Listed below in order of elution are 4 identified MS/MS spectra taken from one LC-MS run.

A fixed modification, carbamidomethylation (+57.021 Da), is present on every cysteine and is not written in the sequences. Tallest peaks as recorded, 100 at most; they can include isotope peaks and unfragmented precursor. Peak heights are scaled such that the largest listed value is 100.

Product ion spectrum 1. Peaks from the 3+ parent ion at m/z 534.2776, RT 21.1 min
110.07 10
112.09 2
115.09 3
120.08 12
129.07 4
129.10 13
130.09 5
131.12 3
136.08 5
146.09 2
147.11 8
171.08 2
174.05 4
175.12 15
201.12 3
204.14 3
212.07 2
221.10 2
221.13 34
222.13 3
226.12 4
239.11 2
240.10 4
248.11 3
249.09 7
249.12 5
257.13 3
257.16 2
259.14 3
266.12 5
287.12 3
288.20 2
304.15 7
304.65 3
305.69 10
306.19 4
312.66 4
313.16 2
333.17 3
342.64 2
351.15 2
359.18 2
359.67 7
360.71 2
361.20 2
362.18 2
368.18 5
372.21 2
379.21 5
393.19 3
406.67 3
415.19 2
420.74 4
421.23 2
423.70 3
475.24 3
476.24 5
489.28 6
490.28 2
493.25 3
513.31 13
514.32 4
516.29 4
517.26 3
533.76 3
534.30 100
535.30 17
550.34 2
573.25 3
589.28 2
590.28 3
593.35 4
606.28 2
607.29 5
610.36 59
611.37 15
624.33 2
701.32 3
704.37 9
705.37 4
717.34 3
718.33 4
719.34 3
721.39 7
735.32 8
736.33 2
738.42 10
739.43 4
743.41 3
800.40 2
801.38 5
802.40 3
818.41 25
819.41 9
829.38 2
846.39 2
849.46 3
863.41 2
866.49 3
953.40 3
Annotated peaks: 175.12 y(1) +R; 288.20 y(2) +L; 513.31 y(4) +PQ; 257.16 y(4)++; 610.36 y(5) +P; 305.69 y(5)++; 738.42 y(6) +Q; 866.49 y(7) +Q; 266.12 b(2) +QH; 379.21 b(3) +I; 493.25 b(4) +N; 607.29 b(5) +N; 304.15 b(5)++; 368.18 b(6)++ +Q; 863.41 b(7) +Q; 593.35 y(5)-NH3; 721.39 y(6)-NH3; 849.46 y(7)-NH3; 248.11 b(2)-H2O; 249.09 b(2)-NH3; 361.20 b(3)-H2O; 362.18 b(3)-NH3; 475.24 b(4)-H2O; 589.28 b(5)-H2O; 590.28 b(5)-NH3; 717.34 b(6)-H2O; 718.33 b(6)-NH3; 359.18 b(6)-H2O++; 359.67 b(6)-NH3++; 846.39 b(7)-NH3; 423.70 b(7)-NH3++; 226.12 internal QP; 257.13 internal QQ; 110.07 imm(H); 112.09 imm(R-NH3); 304.65 b(5)++ isotope; 306.19 y(5)++ isotope; 514.32 y(4) isotope; 611.37 y(5) isotope; 719.34 b(6)-NH3 isotope; 739.43 y(6) isotope
Candidate: QHINNQQQPPQLR
Confidence: 0.99
Intensity explained: 40% | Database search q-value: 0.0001 | Precursor neutral mass: 1599.811 Da | Stretches of unproven order: Q1-H2, P10-Q11

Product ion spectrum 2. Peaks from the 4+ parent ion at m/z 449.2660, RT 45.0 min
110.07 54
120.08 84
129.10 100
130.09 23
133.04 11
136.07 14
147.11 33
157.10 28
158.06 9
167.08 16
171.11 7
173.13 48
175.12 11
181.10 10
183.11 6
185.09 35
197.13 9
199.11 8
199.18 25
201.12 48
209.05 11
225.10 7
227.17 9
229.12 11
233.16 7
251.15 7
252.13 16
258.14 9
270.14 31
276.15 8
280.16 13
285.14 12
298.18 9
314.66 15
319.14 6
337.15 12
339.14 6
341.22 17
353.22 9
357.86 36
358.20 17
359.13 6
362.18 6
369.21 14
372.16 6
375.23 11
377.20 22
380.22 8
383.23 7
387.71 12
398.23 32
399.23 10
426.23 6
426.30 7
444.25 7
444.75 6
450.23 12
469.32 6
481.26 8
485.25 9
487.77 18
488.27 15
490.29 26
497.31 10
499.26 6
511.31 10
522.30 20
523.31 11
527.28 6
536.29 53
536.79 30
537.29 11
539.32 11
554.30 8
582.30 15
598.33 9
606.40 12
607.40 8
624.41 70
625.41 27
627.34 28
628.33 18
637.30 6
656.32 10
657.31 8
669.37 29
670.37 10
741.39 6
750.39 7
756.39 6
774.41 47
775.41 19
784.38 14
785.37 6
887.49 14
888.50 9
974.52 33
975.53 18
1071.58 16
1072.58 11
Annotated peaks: 147.11 y(1) +K; 276.15 y(2) +E; 377.20 y(3) +T; 490.29 y(4) +L; 627.34 y(5) +H; 774.41 y(6) +F; 387.71 y(6)++; 887.49 y(7) +I; 444.25 y(7)++; 974.52 y(8) +S; 487.77 y(8)++; 1071.58 y(9) +P; 536.29 y(9)++; 357.86 y(9)+++; 227.17 b(2) +LL; 624.41 b(6); 129.10 y(1)-H2O; 130.09 y(1)-NH3; 258.14 y(2)-H2O; 756.39 y(6)-H2O; 606.40 b(6)-H2O; 199.18 a(2); 157.10 internal PS-CO; 167.08 internal PS-H2O; 171.11 internal AV; 173.13 internal SI-CO; 181.10 internal PT-H2O; 183.11 internal SI-H2O; 185.09 internal PS; 197.13 internal VP; 199.11 internal PT; 201.12 internal SI; 251.15 internal HL; 252.13 internal PTA-H2O; 270.14 internal PTA; 280.16 internal PSI-H2O; 285.14 internal FH; 298.18 internal PSI; 369.21 internal PTAV; 485.25 internal SIFH; 499.26 internal FHLT; 582.30 internal PSIFH; 110.07 imm(H); 120.08 imm(F); 358.20 y(9)+++ isotope; 444.75 y(7)++ isotope; 488.27 y(8)++ isotope; 536.79 y(9)++ isotope; 537.29 y(9)++ 2nd isotope; 607.40 b(6)-H2O isotope; 625.41 b(6) isotope; 775.41 y(6) isotope; 888.50 y(7) isotope; 975.53 y(8) isotope; 1072.58 y(9) isotope
Candidate: LLKPTAVPSIFHLTEK
Confidence: 0.99
Intensity explained: 73% | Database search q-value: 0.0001 | Precursor neutral mass: 1793.035 Da | Stretches of unproven order: K3-A6

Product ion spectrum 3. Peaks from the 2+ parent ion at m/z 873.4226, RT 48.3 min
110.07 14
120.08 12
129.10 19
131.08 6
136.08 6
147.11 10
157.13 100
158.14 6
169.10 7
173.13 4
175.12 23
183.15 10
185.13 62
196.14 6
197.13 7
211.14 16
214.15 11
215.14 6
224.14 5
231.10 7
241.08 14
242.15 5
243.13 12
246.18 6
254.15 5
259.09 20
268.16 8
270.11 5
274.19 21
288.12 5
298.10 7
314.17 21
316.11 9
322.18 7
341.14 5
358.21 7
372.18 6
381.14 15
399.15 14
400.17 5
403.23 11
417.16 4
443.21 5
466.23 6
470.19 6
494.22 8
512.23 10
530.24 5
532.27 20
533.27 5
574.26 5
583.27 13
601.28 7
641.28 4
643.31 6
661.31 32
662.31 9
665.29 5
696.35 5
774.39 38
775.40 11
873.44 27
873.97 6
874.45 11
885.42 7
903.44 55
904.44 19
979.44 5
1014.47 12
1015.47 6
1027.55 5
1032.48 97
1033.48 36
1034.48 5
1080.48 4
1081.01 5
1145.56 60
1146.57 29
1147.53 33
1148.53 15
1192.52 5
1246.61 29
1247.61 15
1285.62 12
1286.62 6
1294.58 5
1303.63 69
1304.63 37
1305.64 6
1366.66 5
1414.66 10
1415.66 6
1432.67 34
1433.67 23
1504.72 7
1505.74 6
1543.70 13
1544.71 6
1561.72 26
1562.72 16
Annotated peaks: 175.12 y(1) +R; 274.19 y(2) +V; 403.23 y(3) +E; 532.27 y(4) +E; 661.31 y(5) +E; 774.39 y(6) +I; 903.44 y(7) +E; 1032.48 y(8) +E; 1145.56 y(9) +L; 1246.61 y(10) +T; 1303.63 y(11) +G; 1432.67 y(12) +E; 1561.72 y(13) +E; 185.13 b(2) +AI; 314.17 b(3) +E; 443.21 b(4) +E; 601.28 b(6) +GT; 885.42 y(7)-H2O; 1014.47 y(8)-H2O; 1285.62 y(11)-H2O; 1414.66 y(12)-H2O; 1543.70 y(13)-H2O; 583.27 b(6)-H2O; 696.35 b(7)-H2O; 157.13 a(2); 197.13 internal TL-H2O; 215.14 internal TL; 231.10 internal EE-CO; 241.08 internal EE-H2O; 243.13 internal IE; 259.09 internal EE; 270.11 internal EGT-H2O; 288.12 internal EGT; 298.10 internal EEG-H2O; 316.11 internal EEG; 417.16 internal EEGT; 158.14 a(2) isotope; 662.31 y(5) isotope; 775.40 y(6) isotope; 904.44 y(7) isotope; 1015.47 y(8)-H2O isotope; 1033.48 y(8) isotope; 1034.48 y(8) 2nd isotope; 1146.57 y(9) isotope; 1247.61 y(10) isotope; 1286.62 y(11)-H2O isotope; 1304.63 y(11) isotope; 1305.64 y(11) 2nd isotope; 1415.66 y(12)-H2O isotope; 1433.67 y(12) isotope; 1544.71 y(13)-H2O isotope; 1562.72 y(13) isotope
Candidate: AIEEGTLEEIEEEVR
Confidence: 0.99
Intensity explained: 73% | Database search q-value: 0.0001 | Precursor neutral mass: 1744.831 Da | Stretches of unproven order: A1-I2

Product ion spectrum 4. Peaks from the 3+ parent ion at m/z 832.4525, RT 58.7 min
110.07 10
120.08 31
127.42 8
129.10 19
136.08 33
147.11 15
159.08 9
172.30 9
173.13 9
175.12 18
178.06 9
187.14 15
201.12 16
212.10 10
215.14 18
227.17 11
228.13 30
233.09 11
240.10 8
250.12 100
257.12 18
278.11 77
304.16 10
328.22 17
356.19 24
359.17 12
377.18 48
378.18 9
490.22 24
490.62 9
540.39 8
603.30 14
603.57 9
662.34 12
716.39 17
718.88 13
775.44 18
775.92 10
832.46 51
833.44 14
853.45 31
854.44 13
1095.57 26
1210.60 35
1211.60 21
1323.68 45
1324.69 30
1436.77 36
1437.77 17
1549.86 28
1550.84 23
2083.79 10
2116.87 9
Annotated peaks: 175.12 y(1) +R; 304.16 y(2) +E; 490.22 y(4) +GE; 603.30 y(5) +L; 716.39 y(6) +L; 853.45 y(7) +H; 1095.57 y(9) +EI; 1210.60 y(10) +D; 1323.68 y(11) +I; 662.34 y(11)++; 1436.77 y(12) +I; 718.88 y(12)++; 1549.86 y(13) +L; 775.44 y(13)++; 278.11 b(2) +NY; 377.18 b(3) +V; 359.17 b(3)-H2O; 250.12 a(2); 173.13 internal VT-CO; 187.14 internal TI-CO; 201.12 internal VT; 215.14 internal TI; 227.17 internal IL; 228.13 internal VQ; 257.12 internal QQ; 328.22 internal TIL; 356.19 internal VQQ; 110.07 imm(H); 136.08 imm(Y); 378.18 b(3) isotope; 854.44 y(7) isotope; 1211.60 y(10) isotope; 1437.77 y(12) isotope
Candidate: NYVQQVTILIIDEIHLLGEER
Confidence: 0.99
Intensity explained: 73% | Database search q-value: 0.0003 | Precursor neutral mass: 2494.336 Da | Stretches of unproven order: N1-Y2, Q4-I8, E13-I14, G18-E19

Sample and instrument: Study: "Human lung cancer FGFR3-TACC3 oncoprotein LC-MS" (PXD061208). The sample was obtained from Homo sapiens. Sample conditions: strain: A549; material: cell lysate immunoprecipitate; genotype: FGFR3 overexpression; extract: anti-FLAG immunoprecipitation. Digestion: trypsin. Which instrument and fragmentation? Orbitrap Exploris 480 and HCD.